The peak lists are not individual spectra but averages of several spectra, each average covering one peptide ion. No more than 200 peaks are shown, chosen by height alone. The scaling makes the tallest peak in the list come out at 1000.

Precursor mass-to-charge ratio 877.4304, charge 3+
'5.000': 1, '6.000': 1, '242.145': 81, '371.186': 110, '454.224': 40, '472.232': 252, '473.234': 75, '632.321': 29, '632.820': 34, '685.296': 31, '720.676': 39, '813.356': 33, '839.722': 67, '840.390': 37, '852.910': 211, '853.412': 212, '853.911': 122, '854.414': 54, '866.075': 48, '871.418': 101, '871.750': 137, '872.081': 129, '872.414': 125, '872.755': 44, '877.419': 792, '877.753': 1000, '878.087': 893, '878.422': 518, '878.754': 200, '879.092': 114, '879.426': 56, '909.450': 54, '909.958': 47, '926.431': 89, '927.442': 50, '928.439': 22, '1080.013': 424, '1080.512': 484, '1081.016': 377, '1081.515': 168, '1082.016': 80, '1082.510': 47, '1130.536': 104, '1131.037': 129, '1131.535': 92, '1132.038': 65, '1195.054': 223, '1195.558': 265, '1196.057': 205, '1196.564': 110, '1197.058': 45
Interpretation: LQETPDEIPEGGTPHTVSVLMHDK (0.90)
Mods: none; Monoisotopic mass: 2629.2694 Da; Intensity explained: 91%
Annotation: 632.321 y11^2, 852.910 y16^2, 909.450 y17^2, 1080.013 y20^2, 1130.536 y21^2, 1195.054 y22^2, 839.722 y23^3, 242.145 b2, 371.186 b3, 472.232 b4, 813.356 b7, 926.431 b8, 454.224 b4-H2O, 871.418 precursor-H2O^3, 877.419 precursor^3, 473.234 b4 isotope, 632.820 y11^2 isotope, 853.412 y16^2 isotope, 853.911 y16^2 2nd isotope, 854.414 y16^2 3rd isotope, 871.750 precursor-H2O^3 isotope, 872.081 precursor-H2O^3 2nd isotope, 872.414 precursor-H2O^3 3rd isotope, 877.753 precursor^3 isotope, 878.087 precursor^3 2nd isotope, 878.422 precursor^3 3rd isotope, 909.958 y17^2 isotope, 927.442 b8 isotope, 928.439 b8 2nd isotope, 1080.512 y20^2 isotope, 1081.016 y20^2 2nd isotope, 1081.515 y20^2 3rd isotope, 1131.037 y21^2 isotope, 1131.535 y21^2 2nd isotope, 1132.038 y21^2 3rd isotope, 1195.558 y22^2 isotope, 1196.057 y22^2 2nd isotope, 1196.564 y22^2 3rd isotope

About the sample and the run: Sample organism: Zea mays. Fragmented by CID.